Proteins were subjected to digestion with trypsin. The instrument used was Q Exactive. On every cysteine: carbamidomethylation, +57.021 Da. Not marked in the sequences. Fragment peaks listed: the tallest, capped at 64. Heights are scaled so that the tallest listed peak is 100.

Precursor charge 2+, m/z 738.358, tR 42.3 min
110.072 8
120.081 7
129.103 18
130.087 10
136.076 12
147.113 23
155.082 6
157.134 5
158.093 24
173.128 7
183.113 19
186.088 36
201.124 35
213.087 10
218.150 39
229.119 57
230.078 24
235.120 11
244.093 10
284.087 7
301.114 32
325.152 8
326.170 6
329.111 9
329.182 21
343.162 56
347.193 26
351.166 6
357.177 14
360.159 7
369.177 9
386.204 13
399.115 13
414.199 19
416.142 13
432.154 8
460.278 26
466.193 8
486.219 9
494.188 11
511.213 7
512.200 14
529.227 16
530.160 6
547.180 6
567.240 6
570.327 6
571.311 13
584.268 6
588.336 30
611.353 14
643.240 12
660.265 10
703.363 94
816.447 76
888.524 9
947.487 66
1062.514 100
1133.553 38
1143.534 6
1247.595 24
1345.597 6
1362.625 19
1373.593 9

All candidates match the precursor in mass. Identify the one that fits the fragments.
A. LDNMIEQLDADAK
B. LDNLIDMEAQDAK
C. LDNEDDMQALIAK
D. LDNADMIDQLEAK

Result: D, LDNADMIDQLEAK.

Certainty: 99%
Interpreted peaks: 129.103 (y1-H2O) | 130.087 (y1-NH3) | 147.113 (y1) | 158.093 (int NA-CO) | 186.088 (int NA) | 201.124 (a2) | 218.150 (y2) | 229.119 (b2) | 230.078 (int DN) | 244.093 (int DQ) | 301.114 (int DNA) | 325.152 (b3-H2O) | 329.182 (y3-H2O) | 343.162 (b3) | 347.193 (y3) | 357.177 (int IDQ) | 360.159 (int DMI) | 386.204 (a4) | 414.199 (b4) | 416.142 (int DNAD) | 432.154 (int NADM) | 460.278 (y4) | 486.219 (int DQLE) | 511.213 (b5-H2O) | 512.200 (b5-NH3) | 529.227 (b5) | 570.327 (y5-H2O) | 571.311 (y5-NH3) | 588.336 (y5) | 643.240 (b6-NH3) | 660.265 (b6) | 703.363 (y6) | 816.447 (y7) | 947.487 (y8) | 1062.514 (y9) | 1133.553 (y10) | 1247.595 (y11) | 1345.597 (y12-NH3) | 1362.625 (y12)